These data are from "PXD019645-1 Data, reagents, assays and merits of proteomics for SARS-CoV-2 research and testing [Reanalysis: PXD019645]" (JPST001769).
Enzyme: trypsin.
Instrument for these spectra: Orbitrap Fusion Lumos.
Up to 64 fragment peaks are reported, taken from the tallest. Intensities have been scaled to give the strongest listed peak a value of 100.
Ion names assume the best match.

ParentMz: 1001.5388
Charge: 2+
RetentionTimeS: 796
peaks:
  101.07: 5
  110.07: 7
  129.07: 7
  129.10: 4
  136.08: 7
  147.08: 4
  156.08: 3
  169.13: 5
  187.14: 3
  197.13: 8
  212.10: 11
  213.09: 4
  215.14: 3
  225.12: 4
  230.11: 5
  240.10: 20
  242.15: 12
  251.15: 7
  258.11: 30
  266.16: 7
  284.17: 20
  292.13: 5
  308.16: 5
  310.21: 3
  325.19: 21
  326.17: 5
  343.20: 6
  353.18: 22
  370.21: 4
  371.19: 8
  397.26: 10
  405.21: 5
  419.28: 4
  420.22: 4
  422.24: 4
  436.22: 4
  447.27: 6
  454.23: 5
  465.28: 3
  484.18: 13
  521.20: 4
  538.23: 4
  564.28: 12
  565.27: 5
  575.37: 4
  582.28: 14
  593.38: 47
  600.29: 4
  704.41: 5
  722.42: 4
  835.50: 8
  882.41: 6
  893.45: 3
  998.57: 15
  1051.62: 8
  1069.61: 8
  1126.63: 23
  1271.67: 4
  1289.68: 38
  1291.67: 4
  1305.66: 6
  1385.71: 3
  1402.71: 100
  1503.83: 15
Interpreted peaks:
y2 +HK: 284.17
y3 +L: 397.26
y5 +PV: 593.38
y6 +E: 722.42
y7 +L: 835.50
y8 +Y: 998.57
y9 +A: 1069.61
y10 +G: 1126.63
y11 +Y: 1289.68
y13 +TI: 1503.83
b2 +EQ: 258.11
b3 +L: 371.19
b5 +QT: 600.29
y1-H2O: 129.10
y2-H2O: 266.16
y6-H2O: 704.41
y11-H2O: 1271.67
b2-H2O: 240.10
b3-H2O: 353.18
b5-H2O: 582.28
a2: 230.11
a3: 343.20
internal GA: 129.07
internal PV-CO: 169.13
internal TI-CO: 187.14
internal PV: 197.13
internal TI: 215.14
internal QL: 242.15
internal LH: 251.15
internal YGA: 292.13
internal PVL: 310.21
internal QLQ: 370.21
internal IYGA: 405.21
internal PVLH: 447.27
imm(Q): 101.07
imm(H): 110.07
imm(Y): 136.08
Proposed peptides:
  EQLQTIYGAYLEPVLHK	0.99
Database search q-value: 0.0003; Neutral mass: 2001.063 Da